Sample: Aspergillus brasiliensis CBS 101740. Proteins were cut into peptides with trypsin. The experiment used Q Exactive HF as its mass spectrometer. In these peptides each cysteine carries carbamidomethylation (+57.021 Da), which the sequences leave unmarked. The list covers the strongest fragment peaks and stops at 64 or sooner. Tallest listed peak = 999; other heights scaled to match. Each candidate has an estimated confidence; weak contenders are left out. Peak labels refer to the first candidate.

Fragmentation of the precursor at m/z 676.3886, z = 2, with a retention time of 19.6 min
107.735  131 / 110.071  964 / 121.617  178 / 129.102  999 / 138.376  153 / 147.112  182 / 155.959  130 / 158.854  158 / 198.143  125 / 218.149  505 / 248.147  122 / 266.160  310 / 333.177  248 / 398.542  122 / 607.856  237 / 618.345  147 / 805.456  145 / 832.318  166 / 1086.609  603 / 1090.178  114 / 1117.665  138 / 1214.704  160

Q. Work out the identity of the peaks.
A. y1 +K 147.11, y2 +A 218.15, y3 +D 333.18, y6 +ATI 618.35, y11 1086.61, y12 +K 1214.70, y12++ 607.86, b2 +HK 266.16, b8 805.46, y1-H2O 129.10, b2-H2O 248.15, immonium H 110.07

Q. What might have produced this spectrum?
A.
1) HKGAINIATIDAK (99%)